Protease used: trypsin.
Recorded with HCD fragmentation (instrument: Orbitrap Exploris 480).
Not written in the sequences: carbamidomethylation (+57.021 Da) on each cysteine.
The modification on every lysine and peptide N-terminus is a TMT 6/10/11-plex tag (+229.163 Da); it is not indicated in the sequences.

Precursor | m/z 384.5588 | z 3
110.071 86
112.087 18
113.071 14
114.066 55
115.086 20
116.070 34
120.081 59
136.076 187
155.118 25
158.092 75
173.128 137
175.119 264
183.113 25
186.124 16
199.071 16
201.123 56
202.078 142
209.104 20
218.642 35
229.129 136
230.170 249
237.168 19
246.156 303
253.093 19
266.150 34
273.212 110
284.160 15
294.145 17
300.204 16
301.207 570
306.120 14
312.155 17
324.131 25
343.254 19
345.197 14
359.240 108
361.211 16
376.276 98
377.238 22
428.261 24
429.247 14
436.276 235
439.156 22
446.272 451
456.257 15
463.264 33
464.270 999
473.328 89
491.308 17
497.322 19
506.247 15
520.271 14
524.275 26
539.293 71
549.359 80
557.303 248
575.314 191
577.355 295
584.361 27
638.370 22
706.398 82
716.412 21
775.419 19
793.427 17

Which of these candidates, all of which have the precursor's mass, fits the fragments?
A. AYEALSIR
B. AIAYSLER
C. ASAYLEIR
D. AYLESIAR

(D)
Looking at matched b and y ions, we get 3 for A, 2 for B, 2 for C and 10 for D.

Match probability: 99%
Marked peaks: 112.087 R-NH3 immonium | 136.076 Y immonium | 158.092 y1-NH3+ | 173.128 internal-SI-CO | 175.119 y1+ | 183.113 internal-SI-H2O | 201.123 internal-SI | 229.129 y2-NH3+ | 230.170 intact tag | 246.156 y2+ | 273.212 a1+ | 301.207 b1+ | 359.240 y3+ | 428.261 y4-H2O+ | 429.247 y4-NH3+ | 436.276 a2+ | 446.272 y4+ | 464.270 b2+ | 549.359 a3+ | 557.303 y5-H2O+ | 575.314 y5+ | 577.355 b3+ | 706.398 b4+ | 775.419 b5-H2O+ | 793.427 b5+